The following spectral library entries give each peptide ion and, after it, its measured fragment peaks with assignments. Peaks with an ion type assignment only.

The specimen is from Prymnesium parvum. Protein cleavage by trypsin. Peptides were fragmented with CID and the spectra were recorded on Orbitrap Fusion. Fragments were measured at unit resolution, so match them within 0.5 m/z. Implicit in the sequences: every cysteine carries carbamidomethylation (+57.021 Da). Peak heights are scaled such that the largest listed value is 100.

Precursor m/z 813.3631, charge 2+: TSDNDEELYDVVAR
246.16 19 y2
345.26 34 y3
418.31 9 b4 or y7(2+)
444.31 17 y4
533.21 17 b5
559.31 71 y5
560.41 14 y5 M+1
645.31 8 b6-NH3
662.25 8 b6
719.32 7 y12(2+)
722.41 100 y6
723.38 14 y6 M+1
774.26 21 b7-NH3
791.43 17 b7
804.40 41 precursor-H2O(2+)
835.51 52 y7
836.54 26 y7 M+1
904.28 23 b8
964.49 34 y8
965.42 19 y8 M+1
1049.29 7 b9-H2O
1067.42 21 b9
1093.60 21 y9
1094.56 18 y9 M+1
1182.34 9 b10
1208.63 24 y10
1264.46 8 b11-NH3
1281.55 20 b11
1282.66 8 b11 M+1
1322.62 8 y11
1323.78 9 y11 M+1
1362.52 7 b12-H2O
1363.72 7 b12-NH3
1380.52 19 b12
Assignment confidence: 0.99

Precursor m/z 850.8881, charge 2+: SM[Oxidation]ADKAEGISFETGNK
306.11 9 b3
419.08 35 y4
421.18 15 b4
548.16 11 y5
549.13 13 b5
620.16 18 b6
640.99 9 y12(2+)
721.39 19 a7
733.94 21 y14(2+)
749.38 41 b7
765.29 11 y7-NH3
782.37 100 y7
841.85 48 precursor-H2O(2+)
919.50 44 b9
952.62 48 y9
1081.38 36 y10
1152.57 83 y11
1153.69 24 y11 M+1
1264.61 15 b12-H2O
1280.54 35 y12
1282.41 30 b12
1365.51 11 b13-H2O
1383.49 12 b13
1395.61 17 y13
Assignment confidence: 0.99